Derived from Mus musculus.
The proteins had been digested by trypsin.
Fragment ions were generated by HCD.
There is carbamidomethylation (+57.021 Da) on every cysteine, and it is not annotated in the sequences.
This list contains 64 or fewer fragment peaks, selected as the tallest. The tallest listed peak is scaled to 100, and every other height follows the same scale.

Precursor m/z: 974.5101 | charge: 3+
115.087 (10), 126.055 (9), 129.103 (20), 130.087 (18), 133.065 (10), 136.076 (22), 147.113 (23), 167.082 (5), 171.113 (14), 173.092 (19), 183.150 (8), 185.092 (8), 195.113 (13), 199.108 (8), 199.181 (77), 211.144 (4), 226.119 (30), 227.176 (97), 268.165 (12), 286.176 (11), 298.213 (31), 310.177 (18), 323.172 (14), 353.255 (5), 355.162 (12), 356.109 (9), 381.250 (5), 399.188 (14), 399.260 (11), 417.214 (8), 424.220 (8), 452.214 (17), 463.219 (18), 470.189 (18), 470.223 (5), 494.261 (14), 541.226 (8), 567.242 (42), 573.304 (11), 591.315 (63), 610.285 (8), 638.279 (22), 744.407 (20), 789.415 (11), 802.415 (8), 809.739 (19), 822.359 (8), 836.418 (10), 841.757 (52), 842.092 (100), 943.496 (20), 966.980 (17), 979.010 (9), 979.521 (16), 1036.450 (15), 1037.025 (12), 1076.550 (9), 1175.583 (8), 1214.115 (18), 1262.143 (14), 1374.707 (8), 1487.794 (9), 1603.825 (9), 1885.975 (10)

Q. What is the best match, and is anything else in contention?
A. ILATPPQEDAPSVDIANIRMPTPPSYK
Match confidence: 99%

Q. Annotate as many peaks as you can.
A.
129.103 y1-H2O
130.087 y1-NH3
136.076 imm Y
147.113 y1
167.082 int(PS-H2O)
173.092 int(AT)
185.092 int(PS)
195.113 int(PP)
199.108 y3++
199.181 a2
226.119 int(PQ)
227.176 b2
268.165 int(LAT-H2O)
286.176 int(LAT)
298.213 b3
310.177 y2
323.172 int(PPQ)
355.162 int(PQE)
381.250 b4-H2O
399.188 int(PSVD)
399.260 b4
424.220 int(TPPQ)
452.214 y8-NH3++
470.189 int(PQED)
494.261 y4
541.226 int(PQEDA)
567.242 int(PPQED)
573.304 y5-H2O
591.315 y5
638.279 int(PPQEDA)
744.407 y13++
789.415 y7
943.496 y17++
979.010 y18++
1076.550 y9
1262.143 y23++
1487.794 y13
1885.975 y17